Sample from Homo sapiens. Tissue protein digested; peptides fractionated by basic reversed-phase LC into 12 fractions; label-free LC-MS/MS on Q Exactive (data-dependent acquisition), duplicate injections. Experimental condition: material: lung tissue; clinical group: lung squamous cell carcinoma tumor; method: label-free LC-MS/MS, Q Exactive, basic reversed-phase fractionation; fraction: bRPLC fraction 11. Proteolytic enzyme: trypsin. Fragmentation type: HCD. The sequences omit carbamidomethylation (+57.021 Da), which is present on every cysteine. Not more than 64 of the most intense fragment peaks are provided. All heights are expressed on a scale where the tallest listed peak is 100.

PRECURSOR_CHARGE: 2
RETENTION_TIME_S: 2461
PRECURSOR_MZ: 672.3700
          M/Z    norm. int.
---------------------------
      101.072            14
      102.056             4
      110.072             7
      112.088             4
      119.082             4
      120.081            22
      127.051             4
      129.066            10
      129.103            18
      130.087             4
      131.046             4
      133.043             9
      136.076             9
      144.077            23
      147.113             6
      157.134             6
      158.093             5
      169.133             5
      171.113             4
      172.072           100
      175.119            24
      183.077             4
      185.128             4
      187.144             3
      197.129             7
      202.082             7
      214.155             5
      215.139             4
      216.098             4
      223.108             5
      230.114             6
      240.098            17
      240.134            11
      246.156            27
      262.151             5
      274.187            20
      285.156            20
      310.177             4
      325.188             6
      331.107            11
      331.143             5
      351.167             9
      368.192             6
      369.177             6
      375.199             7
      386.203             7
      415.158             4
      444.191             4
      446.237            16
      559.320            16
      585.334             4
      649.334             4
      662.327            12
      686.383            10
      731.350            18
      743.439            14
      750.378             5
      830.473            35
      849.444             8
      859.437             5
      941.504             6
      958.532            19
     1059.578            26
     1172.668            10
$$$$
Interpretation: (+43.01)-QITQSALLAEAR
Match confidence: near certain
Mods: carbamylation on the N-terminus
Formula: C56H98N18O20
Theoretical neutral mass: 1342.7205 Da
Error: +3.7 ppm
Matched intensity: 60%
Bonds covered: 10 of 11
Protein: DNA-dependent protein kinase catalytic subunit (PRKDC, P78527)
Observed mass: 1342.725 Da
Fragment annotation: Q immonium = 101.072; E immonium = 102.056; R-NH3 immonium = 112.088; a1 = 144.077; int. AL-CO = 157.134; y1-NH3 = 158.093; b1 = 172.072; y1 = 175.119; int. AL = 185.128; int. IT-CO = 187.144; int. IT-H2O = 197.129; int. IT = 215.139; int. QS = 216.098; int. TQ = 230.114; y2 = 246.156; b2 = 285.156; b3-H2O = 368.192; b3-NH3 = 369.177; y3 = 375.199; b3 = 386.203; y4 = 446.237; y5 = 559.320; y7 = 743.439; y8 = 830.473; y9-NH3 = 941.504; y9 = 958.532; y10 = 1059.578; y11 = 1172.668